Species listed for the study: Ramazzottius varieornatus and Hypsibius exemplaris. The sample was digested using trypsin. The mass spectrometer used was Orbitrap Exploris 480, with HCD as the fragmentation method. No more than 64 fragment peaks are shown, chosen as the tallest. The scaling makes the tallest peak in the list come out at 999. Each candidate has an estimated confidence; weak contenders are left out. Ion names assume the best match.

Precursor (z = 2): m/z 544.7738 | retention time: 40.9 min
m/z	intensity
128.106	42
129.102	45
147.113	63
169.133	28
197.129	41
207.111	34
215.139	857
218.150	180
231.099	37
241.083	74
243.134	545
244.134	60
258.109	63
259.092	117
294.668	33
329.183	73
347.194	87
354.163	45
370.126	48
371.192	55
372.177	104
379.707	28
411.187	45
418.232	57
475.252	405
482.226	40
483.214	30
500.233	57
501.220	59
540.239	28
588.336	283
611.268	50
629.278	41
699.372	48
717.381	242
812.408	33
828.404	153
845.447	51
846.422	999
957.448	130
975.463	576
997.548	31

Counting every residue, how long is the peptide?
10 amino acid residues.

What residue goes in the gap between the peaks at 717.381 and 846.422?
Delta = 129.041; match: glutamate (E) (residue mass 129.043).

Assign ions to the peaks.
147.113 y1, 218.150 y2, 347.194 y3, 418.232 y4, 475.252 y5, 588.336 y6, 294.668 y6++, 717.381 y7, 846.422 y8, 975.463 y9, 243.134 b2, 372.177 b3, 501.220 b4, 129.102 y1-H2O, 329.183 y3-H2O, 699.372 y7-H2O, 828.404 y8-H2O, 957.448 y9-H2O, 354.163 b3-H2O, 483.214 b4-H2O, 215.139 a2, 231.099 EE-CO internal, 241.083 EE-H2O internal, 258.109 GAE internal, 259.092 EE internal, 371.192 ELGA internal

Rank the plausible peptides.
IEEELGAEAK
Assignment confidence: 0.90

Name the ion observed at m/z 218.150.
The annotation at m/z 218.150 is y2, which stands for the last 2 residues (AK), charge 1+.